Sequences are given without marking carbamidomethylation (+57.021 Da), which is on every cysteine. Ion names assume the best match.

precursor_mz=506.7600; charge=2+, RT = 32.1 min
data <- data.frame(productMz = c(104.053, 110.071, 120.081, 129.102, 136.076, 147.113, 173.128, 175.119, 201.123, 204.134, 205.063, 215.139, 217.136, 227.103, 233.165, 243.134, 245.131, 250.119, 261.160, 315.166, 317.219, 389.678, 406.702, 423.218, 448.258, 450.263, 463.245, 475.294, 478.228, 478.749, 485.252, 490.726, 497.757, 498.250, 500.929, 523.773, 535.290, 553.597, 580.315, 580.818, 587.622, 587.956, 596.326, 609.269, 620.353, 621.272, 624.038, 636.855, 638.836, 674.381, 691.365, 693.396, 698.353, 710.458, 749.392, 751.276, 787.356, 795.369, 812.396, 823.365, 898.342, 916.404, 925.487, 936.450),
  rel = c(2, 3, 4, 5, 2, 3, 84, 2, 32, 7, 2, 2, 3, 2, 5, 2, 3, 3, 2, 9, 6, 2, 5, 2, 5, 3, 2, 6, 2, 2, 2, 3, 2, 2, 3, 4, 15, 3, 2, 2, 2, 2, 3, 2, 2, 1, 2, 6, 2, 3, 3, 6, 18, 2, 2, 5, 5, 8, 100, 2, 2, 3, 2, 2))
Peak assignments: y1 at 147.113, y2 at 204.134, y3 at 317.219, y4 at 448.258, y5 at 535.290, y6 at 698.353, y7 at 812.396, y7 2+ at 406.702, y8 at 925.487, y8 2+ at 463.245, b2 at 201.123, b3 at 315.166, b4 at 478.228, y1-H2O at 129.102, y7-NH3 at 795.369, a2 at 173.128, precursor-H2O 2+ at 497.757, precursor-NH3 2+ at 498.250, ML-CO internal at 217.136, ML internal at 245.131, immonium M at 104.053, immonium Y at 136.076
Suggested sequence: SINYSMLGK
Estimated probability: 99%
Alternative assignments: none in contention
Mods: none
Calculated mass: 1011.5059 Da
Backbone bonds with an ion: 8 of 8
Residues the ladder does not order: none

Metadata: Fragmentation by HCD. The peptides are synthetic standards.